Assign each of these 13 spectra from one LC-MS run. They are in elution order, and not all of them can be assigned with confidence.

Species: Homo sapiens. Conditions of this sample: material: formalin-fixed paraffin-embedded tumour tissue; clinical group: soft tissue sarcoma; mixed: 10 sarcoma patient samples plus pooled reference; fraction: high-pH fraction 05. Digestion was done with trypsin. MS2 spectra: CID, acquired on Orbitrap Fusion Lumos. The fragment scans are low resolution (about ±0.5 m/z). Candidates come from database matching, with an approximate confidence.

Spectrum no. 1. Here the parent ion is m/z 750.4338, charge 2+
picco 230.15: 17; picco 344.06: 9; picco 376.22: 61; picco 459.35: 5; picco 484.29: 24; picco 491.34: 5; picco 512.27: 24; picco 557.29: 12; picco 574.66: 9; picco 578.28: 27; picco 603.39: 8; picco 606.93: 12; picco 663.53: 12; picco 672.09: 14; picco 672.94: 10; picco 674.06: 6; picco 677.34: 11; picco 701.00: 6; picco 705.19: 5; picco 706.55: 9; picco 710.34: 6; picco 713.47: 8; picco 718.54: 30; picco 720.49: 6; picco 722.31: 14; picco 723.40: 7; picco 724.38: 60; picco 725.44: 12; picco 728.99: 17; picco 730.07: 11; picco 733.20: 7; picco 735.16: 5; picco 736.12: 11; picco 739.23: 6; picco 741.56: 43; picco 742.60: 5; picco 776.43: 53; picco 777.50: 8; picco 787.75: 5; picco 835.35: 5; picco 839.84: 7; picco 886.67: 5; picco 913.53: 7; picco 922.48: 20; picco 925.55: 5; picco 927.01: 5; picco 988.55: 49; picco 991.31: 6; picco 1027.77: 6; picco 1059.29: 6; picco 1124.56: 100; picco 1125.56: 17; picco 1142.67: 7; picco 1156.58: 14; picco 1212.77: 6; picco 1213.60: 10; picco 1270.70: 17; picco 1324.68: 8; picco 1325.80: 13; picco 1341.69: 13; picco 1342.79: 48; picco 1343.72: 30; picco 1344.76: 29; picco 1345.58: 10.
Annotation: 376.22 y1+ | 491.34 y2+ | 578.28 y3+ | 677.34 y4+ | 776.43 y5+ | 988.55 y7+ | 1156.58 y9+ | 1213.60 y10+ | 344.06 b2+ | 512.27 b4+ | 724.38 b6+ | 922.48 b8+ | 1124.56 b10+ | 484.29 a4+ | 741.56 p-H2O++ | 725.44 b6+ M+1 | 777.50 y5+ M+1 | 1125.56 b10+ M+1
Candidate peptides:
1. (+229.16)-GGPAPDVVSDK(+229.16)	99%
Modified residues: a TMT 6/10/11-plex tag on the N-terminus and a TMT 6/10/11-plex tag on K11
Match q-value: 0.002

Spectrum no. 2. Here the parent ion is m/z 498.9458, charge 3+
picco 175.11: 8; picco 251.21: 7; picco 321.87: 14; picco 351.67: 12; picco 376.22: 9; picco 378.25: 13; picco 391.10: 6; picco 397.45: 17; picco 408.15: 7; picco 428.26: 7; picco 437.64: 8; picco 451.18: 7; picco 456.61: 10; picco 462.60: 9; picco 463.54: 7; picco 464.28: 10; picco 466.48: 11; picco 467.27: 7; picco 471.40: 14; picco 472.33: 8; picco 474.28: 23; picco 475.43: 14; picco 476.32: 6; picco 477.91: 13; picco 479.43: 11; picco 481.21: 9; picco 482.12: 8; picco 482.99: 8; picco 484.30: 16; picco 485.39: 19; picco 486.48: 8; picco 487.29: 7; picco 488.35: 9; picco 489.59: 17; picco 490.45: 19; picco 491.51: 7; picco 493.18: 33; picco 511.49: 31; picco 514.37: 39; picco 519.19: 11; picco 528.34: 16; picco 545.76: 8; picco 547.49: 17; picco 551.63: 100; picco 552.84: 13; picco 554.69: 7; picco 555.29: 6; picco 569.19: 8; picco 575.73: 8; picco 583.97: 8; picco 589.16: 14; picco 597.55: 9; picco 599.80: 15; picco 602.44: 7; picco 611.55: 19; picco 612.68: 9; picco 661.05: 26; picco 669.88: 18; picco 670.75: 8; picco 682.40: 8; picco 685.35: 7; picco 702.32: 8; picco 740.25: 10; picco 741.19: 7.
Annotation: 175.11 y1+ | 474.28 y4+ | 589.16 y5+ | 702.32 y6+ | 351.67 y6++ | 575.73 y9++ | 251.21 b2++ | 397.45 b4++ | 511.49 b6++ | 554.69 b7++ | 611.55 b8++ | 661.05 b9++ | 484.30 b2-NH3+ | 493.18 p-H2O+++
Candidate peptides:
1. (+229.16)-DRYEIN(+0.98)SLVR	99%
Modified residues: a TMT 6/10/11-plex tag on the N-terminus and deamidation on N6
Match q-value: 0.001

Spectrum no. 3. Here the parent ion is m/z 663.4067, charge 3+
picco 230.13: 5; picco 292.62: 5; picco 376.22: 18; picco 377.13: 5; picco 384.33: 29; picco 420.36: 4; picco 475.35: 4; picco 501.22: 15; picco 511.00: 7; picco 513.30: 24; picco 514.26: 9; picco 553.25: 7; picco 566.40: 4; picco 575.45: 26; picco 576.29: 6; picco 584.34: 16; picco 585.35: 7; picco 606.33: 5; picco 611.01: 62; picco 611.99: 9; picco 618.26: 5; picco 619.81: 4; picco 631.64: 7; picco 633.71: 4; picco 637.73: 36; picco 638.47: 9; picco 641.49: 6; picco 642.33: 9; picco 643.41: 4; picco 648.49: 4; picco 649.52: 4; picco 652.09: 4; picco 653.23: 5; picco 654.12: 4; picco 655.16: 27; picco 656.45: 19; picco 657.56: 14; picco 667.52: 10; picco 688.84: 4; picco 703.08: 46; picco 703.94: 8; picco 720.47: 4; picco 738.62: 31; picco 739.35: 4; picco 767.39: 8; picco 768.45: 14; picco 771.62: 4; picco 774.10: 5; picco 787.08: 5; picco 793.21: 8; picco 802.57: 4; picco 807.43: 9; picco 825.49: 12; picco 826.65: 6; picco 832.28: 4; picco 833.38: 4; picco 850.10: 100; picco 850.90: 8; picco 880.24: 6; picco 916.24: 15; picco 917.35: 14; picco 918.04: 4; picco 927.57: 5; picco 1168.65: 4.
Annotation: nothing assigned
Candidate peptides: unassigned

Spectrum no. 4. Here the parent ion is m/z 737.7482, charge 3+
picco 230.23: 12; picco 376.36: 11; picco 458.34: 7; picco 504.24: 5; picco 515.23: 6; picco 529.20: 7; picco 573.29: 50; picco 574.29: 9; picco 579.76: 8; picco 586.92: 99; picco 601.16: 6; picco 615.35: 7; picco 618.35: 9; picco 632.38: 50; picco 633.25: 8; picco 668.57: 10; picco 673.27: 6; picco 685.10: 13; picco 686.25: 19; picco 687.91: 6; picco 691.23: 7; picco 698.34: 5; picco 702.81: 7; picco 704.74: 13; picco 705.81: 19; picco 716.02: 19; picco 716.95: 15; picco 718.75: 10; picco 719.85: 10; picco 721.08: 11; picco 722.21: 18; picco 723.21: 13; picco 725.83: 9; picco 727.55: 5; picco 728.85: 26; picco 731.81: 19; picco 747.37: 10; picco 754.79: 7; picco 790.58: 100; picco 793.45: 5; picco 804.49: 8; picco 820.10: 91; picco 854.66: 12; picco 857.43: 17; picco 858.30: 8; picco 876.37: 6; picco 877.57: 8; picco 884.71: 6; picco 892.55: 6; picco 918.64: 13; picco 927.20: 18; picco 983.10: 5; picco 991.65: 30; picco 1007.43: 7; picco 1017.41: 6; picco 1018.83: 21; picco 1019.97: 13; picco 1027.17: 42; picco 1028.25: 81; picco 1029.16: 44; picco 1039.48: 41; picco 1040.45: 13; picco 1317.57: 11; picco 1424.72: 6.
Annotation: nothing assigned
Candidate peptides: unknown

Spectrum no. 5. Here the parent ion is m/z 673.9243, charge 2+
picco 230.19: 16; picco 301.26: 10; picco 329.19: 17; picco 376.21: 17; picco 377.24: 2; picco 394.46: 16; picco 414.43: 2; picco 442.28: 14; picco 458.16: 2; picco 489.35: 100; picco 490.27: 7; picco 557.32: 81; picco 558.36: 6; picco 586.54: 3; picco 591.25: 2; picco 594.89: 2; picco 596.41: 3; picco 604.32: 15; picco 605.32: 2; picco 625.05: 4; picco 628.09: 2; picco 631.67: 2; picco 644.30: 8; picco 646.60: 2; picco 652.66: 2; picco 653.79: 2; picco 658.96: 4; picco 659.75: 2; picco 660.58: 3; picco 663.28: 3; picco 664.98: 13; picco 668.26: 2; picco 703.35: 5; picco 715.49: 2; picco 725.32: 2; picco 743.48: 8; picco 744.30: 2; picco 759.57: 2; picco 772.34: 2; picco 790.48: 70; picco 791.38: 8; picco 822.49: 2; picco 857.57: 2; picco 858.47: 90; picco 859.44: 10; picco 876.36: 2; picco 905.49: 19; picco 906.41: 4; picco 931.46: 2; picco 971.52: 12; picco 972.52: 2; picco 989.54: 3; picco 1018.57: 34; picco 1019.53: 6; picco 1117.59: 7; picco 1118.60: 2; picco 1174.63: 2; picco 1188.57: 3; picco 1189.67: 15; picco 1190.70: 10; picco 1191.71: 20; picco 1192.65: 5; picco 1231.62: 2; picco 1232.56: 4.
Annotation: 376.21 y1+ | 489.35 y2+ | 604.32 y3+ | 703.35 y4+ | 790.48 y5+ | 905.49 y6+ | 1018.57 y7+ | 329.19 b1+ | 442.28 b2+ | 557.32 b3+ | 644.30 b4+ | 743.48 b5+ | 858.47 b6+ | 971.52 b7+ | 725.32 b5-H2O+ | 301.26 a1+ | 664.98 p-H2O++ | 377.24 y1+ M+1 | 490.27 y2+ M+1 | 558.36 b3+ M+1 | 605.32 y3+ M+1 | 744.30 b5+ M+1 | 791.38 y5+ M+1 | 859.44 b6+ M+1 | 906.41 y6+ M+1 | 972.52 b7+ M+1 | 1019.53 y7+ M+1
Candidate peptides:
1. (+229.16)-VIN(+0.98)SVDIK(+229.16)	99%
Modified residues: a TMT 6/10/11-plex tag on the N-terminus, deamidation on N3 and a TMT 6/10/11-plex tag on K8
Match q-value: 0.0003

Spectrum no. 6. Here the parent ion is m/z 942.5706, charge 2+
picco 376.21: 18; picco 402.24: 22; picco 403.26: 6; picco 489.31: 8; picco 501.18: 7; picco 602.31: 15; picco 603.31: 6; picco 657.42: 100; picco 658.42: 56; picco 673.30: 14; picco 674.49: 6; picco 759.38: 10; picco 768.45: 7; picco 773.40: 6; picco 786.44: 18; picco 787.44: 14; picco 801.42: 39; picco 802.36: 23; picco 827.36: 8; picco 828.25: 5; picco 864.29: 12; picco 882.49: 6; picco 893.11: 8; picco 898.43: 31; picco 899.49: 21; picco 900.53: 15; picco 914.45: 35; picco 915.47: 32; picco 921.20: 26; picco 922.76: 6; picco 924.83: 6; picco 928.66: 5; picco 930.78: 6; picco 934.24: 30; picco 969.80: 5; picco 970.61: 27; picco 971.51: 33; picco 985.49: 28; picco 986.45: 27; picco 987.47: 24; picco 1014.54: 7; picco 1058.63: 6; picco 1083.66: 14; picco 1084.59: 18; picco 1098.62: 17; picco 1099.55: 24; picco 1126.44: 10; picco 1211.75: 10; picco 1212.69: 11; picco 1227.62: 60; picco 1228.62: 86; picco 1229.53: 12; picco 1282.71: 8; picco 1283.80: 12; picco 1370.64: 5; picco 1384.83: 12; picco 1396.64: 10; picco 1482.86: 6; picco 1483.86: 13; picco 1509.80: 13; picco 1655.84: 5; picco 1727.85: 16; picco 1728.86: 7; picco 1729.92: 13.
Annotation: 376.21 y1+ | 489.31 y2+ | 657.42 y4+ | 786.44 y5+ | 899.49 y6+ | 970.61 y7+ | 1083.66 y8+ | 1211.75 y9+ | 1282.71 y10+ | 1482.86 y12+ | 402.24 b2+ | 501.18 b3+ | 602.31 b4+ | 673.30 b5+ | 801.42 b6+ | 914.45 b7+ | 985.49 b8+ | 1098.62 b9+ | 1227.62 b10+ | 768.45 y5-H2O+ | 882.49 y6-NH3+ | 773.40 a6+ | 403.26 b2+ M+1 | 603.31 b4+ M+1 | 658.42 y4+ M+1 | 674.49 b5+ M+1 | 802.36 b6+ M+1 | 900.53 y6+ M+1
Candidate peptides:
1. (+229.16)-GDVTAQIALQ(+0.98)PALK(+229.16)	99%
Modified residues: a TMT 6/10/11-plex tag on the N-terminus, deamidation on Q10 and a TMT 6/10/11-plex tag on K14
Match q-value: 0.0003

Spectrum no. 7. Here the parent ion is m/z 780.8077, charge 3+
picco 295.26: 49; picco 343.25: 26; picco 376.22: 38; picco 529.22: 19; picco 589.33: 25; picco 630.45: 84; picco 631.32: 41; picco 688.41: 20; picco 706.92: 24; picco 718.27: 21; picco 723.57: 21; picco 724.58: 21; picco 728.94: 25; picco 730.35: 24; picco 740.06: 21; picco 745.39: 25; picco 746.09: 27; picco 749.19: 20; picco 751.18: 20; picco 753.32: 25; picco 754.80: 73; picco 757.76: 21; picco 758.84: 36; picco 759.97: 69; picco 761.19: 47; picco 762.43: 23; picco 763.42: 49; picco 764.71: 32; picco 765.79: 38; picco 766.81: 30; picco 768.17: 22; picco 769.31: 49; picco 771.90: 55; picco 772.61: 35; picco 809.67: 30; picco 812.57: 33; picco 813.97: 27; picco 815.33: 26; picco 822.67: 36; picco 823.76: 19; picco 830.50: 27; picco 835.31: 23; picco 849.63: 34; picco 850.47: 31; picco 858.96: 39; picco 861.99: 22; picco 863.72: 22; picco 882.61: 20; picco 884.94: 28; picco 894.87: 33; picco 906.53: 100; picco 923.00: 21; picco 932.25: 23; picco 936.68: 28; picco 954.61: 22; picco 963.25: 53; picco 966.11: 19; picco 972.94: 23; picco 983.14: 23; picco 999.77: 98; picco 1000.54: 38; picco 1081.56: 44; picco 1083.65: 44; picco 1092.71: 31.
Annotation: 589.33 y3+ | 630.45 y9++ | 759.97 y12++ | 809.67 y13++ | 858.96 y14++ | 894.87 y15++ | 999.77 y17++ | 343.25 b1+ | 723.57 b5+ | 822.67 b6+ | 1081.56 b9+ | 769.31 b13++ | 1083.65 b17++ | 823.76 b6+ M+1
Candidate peptides:
1. (+229.16)-LPLAVVGSN(+0.98)TIIEVN(+0.98)GK(+229.16)R	98%
Modified residues: a TMT 6/10/11-plex tag on the N-terminus, deamidation on N9, deamidation on N15 and a TMT 6/10/11-plex tag on K17
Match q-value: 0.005

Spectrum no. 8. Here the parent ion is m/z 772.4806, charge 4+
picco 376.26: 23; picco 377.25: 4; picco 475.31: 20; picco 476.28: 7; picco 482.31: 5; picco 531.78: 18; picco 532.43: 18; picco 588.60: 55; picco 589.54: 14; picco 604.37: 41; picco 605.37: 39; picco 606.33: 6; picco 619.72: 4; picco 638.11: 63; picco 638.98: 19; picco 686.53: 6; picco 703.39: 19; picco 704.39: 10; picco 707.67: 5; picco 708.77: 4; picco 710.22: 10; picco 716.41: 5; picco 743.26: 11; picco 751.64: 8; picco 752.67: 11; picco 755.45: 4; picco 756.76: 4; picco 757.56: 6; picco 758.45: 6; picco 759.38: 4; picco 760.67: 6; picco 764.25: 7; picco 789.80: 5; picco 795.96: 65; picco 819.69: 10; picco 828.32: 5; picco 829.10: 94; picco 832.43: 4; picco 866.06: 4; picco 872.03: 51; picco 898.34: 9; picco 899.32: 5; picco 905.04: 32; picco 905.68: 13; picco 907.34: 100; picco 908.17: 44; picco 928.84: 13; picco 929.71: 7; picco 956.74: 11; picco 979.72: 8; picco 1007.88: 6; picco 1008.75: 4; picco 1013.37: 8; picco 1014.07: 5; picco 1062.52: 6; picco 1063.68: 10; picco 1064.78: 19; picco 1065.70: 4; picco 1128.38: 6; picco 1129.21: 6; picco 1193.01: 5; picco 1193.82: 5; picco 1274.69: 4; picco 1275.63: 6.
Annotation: nothing assigned
Candidate peptides: unassigned

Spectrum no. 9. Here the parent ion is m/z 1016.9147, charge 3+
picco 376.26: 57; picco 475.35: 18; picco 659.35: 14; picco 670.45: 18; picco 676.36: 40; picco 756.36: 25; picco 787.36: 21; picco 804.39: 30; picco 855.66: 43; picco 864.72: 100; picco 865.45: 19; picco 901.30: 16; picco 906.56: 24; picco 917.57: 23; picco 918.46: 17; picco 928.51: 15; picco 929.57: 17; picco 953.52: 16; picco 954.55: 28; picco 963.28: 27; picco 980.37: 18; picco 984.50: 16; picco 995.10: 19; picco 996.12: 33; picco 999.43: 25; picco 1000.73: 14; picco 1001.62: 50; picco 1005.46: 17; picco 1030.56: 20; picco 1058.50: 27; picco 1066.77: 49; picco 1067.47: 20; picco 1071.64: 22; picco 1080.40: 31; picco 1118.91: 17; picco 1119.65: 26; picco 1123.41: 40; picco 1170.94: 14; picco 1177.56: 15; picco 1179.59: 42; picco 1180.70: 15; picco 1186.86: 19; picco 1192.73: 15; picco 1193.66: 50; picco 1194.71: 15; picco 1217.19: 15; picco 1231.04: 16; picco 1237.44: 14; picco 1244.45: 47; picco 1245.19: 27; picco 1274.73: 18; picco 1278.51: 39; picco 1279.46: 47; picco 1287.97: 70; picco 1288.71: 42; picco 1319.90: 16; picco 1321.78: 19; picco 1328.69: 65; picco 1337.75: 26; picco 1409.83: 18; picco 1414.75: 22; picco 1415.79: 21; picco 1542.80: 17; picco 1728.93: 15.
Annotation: 376.26 y1+ | 475.35 y2+ | 676.36 y4+ | 804.39 y5+ | 917.57 y6+ | 1030.56 y7+ | 1193.66 y8+ | 1321.78 y9+ | 996.12 y15++ | 670.45 b4+ | 929.57 b7+ | 1058.50 b8+ | 1414.75 b11+ | 1542.80 b12+ | 864.72 b14++ | 928.51 b15++ | 1066.77 b17++ | 1123.41 b18++ | 1244.45 b20++ | 1287.97 b21++ | 659.35 y4-NH3+ | 787.36 y5-NH3+ | 865.45 y13-H2O++ | 855.66 b14-H2O++ | 918.46 y6+ M+1 | 1194.71 y8+ M+1 | 1415.79 b11+ M+1
Candidate peptides:
1. (+229.16)-IITITGTQ(+0.98)DQIQNAQYLLQNSVK(+229.16)	60%
2. (+229.16)-IITITGTQDQ(+0.98)IQNAQYLLQNSVK(+229.16)	20%
3. (+229.16)-IITITGTQDQIQ(+0.98)NAQYLLQNSVK(+229.16)	10%
Localization is not certain.

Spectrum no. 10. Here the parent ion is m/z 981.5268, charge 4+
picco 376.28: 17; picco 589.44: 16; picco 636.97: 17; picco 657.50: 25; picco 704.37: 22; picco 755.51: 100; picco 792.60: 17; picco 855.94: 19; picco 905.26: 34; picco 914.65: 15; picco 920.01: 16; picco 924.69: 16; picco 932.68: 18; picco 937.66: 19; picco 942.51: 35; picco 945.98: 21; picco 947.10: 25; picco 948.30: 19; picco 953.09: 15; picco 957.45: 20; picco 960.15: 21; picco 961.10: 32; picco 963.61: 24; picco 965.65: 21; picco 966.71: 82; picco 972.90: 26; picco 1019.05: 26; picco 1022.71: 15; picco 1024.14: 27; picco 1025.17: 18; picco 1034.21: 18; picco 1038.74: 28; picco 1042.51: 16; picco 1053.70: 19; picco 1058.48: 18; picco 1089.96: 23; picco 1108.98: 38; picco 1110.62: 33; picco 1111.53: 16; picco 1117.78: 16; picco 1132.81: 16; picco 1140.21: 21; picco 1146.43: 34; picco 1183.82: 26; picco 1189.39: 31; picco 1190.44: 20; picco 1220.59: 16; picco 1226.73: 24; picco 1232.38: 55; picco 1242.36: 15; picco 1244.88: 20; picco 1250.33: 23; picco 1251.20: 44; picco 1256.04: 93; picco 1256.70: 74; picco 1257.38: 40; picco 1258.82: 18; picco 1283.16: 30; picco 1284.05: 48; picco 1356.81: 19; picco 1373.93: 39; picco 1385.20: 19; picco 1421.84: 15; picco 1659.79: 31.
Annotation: 376.28 y1+ | 589.44 y8++ | 704.37 y10++ | 1019.05 y13++ | 1132.81 y15++ | 755.51 y15+++ | 1283.16 y17++ | 855.94 y17+++ | 1356.81 y18++ | 905.26 y18+++ | 1089.96 y23+++ | 1108.98 y24+++ | 1146.43 y25+++ | 657.50 b4+ | 1659.79 b12+ | 1258.82 b17++ | 1373.93 b19++ | 1110.62 b24+++
Candidate peptides:
1. (+229.16)-EQLGPVTQEFWDNLE(+14.02)K(+229.16)ETEGLRQEMSK(+229.16)	55%
2. (+229.16)-EQLGPVTQEFWDNLEK(+229.16)E(+14.02)TEGLRQEMSK(+229.16)	25%
3. (+229.16)-EQLGPVTQEFWDNLEK(+229.16)ETE(+14.02)GLRQEMSK(+229.16)	5%
Localization is not certain.

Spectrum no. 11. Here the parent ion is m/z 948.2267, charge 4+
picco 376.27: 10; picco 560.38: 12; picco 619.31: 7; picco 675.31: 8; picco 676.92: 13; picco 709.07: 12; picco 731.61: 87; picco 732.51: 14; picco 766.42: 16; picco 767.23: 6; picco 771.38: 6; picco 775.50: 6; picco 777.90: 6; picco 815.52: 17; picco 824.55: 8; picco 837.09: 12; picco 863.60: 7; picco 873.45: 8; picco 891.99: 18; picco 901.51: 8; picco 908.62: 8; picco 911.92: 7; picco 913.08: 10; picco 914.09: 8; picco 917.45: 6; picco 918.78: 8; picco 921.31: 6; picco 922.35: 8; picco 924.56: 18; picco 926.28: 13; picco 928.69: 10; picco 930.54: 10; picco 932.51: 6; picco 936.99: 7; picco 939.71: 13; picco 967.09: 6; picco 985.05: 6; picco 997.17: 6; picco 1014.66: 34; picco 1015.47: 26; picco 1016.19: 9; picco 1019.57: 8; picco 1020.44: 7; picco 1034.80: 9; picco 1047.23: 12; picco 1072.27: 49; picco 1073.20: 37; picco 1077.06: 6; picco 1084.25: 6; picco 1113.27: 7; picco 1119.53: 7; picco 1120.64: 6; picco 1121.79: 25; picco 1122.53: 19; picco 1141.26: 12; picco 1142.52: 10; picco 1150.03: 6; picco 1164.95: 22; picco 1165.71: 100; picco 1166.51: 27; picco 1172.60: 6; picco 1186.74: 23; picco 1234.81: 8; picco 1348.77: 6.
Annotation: 376.27 y1+ | 901.51 y14++ | 1014.66 y16++ | 676.92 y16+++ | 1072.27 y17++ | 1121.79 y18++ | 1164.95 y19++ | 1119.53 b8+ | 560.38 b8++ | 1234.81 b9+ | 1348.77 b10+ | 731.61 b11++ | 930.54 b15++ | 1122.53 b19-H2O++ | 1120.64 b8+ M+1
Candidate peptides:
1. (+229.16)-SLDFNTLVDNISVDPETGDLWVGC(+57.02)HPN(+0.98)GMK(+229.16)	60%

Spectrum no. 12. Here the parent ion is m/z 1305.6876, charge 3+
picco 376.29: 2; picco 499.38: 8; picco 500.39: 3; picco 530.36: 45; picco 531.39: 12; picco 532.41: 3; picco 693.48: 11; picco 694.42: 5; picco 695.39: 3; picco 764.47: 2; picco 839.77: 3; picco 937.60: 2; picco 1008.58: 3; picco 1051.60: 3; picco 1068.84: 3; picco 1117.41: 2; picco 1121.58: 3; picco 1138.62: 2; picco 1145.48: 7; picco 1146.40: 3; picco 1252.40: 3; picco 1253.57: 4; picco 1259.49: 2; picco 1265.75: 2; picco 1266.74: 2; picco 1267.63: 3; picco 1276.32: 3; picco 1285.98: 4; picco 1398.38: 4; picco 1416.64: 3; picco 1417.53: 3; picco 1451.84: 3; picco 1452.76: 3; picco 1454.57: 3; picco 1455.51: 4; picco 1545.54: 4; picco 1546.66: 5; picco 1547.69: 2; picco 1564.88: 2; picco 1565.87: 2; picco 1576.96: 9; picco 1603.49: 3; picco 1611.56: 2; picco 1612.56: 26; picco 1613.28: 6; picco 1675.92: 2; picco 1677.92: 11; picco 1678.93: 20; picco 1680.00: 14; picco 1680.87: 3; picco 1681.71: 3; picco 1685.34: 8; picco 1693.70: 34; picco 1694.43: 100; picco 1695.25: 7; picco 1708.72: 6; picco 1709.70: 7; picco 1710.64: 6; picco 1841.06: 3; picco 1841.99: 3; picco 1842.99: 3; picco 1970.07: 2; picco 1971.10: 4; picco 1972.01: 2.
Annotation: 376.29 y1+ | 530.36 y3+ | 693.48 y4+ | 764.47 y5+ | 1008.58 y7+ | 499.38 b3+ | 937.60 b7+ | 1051.60 b8+ | 1138.62 b9+ | 1451.84 b12+ | 1564.88 b13+ | 1677.92 b14+ | 1841.06 b15+ | 1970.07 b16+ | 1454.57 b24++ | 1693.70 b28++ | 1267.63 y9-NH3+ | 500.39 b3+ M+1 | 531.39 y3+ M+1 | 694.42 y4+ M+1 | 1565.87 b13+ M+1
Candidate peptides:
1. (+229.16)-GLVPVLENSQGQLIYESAITC(+57.02)EYLDEAYPGK(+229.16)	99%
Modified residues: a TMT 6/10/11-plex tag on the N-terminus, carbamidomethylation on C21 and a TMT 6/10/11-plex tag on K31
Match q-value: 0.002

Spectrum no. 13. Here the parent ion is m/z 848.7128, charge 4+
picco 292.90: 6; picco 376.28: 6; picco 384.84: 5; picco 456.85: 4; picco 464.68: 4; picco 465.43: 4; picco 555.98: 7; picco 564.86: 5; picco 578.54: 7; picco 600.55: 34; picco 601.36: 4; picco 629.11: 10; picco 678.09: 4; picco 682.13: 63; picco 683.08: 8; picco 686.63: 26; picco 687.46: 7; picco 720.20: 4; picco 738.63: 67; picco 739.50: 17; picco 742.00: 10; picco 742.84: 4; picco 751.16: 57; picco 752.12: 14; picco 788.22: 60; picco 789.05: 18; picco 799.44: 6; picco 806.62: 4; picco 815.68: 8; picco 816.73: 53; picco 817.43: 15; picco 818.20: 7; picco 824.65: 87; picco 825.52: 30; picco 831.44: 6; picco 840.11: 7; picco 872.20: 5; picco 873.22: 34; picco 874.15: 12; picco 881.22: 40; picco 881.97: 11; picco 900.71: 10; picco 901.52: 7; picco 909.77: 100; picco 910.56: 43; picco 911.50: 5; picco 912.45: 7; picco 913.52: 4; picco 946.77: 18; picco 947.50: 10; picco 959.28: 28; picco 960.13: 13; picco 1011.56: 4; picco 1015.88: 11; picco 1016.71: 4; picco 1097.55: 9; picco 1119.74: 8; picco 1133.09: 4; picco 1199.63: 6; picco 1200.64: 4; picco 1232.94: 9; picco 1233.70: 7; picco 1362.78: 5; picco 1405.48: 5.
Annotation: 376.28 y1+ | 384.84 y5++ | 578.54 y8++ | 629.11 y9++ | 686.63 y10++ | 751.16 y11++ | 824.65 y12++ | 881.22 y13++ | 909.77 y14++ | 959.28 y15++ | 1015.88 y16++ | 1097.55 y17++ | 912.45 b7+ | 1199.63 b10+ | 600.55 b10++ | 1362.78 b11+ | 682.13 b11++ | 738.63 b12++ | 788.22 b13++ | 816.73 b14++ | 873.22 b15++ | 946.77 b16++ | 1232.94 b21++ | 900.71 y14-H2O++ | 913.52 b7+ M+1 | 1200.64 b10+ M+1
Candidate peptides:
1. (+229.16)-IGALQEASEAYLVGLFEDTNLC(+57.02)AIHAK(+229.16)	99%
Modified residues: a TMT 6/10/11-plex tag on the N-terminus, carbamidomethylation on C22 and a TMT 6/10/11-plex tag on K27
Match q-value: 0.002